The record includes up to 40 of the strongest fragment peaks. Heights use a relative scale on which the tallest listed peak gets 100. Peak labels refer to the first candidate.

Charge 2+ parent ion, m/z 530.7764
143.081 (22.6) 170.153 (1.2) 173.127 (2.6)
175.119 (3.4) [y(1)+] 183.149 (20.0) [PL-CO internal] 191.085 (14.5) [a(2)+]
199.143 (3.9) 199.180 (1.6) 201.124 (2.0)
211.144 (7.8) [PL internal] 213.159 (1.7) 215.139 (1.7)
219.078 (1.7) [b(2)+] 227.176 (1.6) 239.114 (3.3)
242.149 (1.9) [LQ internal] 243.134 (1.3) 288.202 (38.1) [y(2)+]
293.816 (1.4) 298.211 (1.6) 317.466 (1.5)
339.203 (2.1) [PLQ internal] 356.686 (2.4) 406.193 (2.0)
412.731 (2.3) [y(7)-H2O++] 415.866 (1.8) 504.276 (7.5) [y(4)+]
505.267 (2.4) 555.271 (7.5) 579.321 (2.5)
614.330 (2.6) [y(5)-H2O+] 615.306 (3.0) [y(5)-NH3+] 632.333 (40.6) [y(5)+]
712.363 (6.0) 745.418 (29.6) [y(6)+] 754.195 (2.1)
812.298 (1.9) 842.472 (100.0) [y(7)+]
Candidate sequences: {"SMPLQTDLR": "99%"}
Elemental formula: C44H77N13O15S
Calculated mass: 1059.5383 Da
Mass error: -0.0 ppm
Backbone bonds with an ion: 6 of 8
Species: Homo sapiens
Neutral mass: 1059.538 Da
Peptide ends: one end was not made by the enzyme
Residues the ladder does not order: S1-M2, T6-D7

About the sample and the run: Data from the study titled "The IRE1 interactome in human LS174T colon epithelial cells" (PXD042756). The sample comes from Homo sapiens. Recorded for this sample: strain: LS174T; material: colon epithelial cell line. Protein digestion was performed with trypsin. Instrument: Q Exactive. Where isotope peaks gave a fragment's charge, it was converted to its singly charged m/z.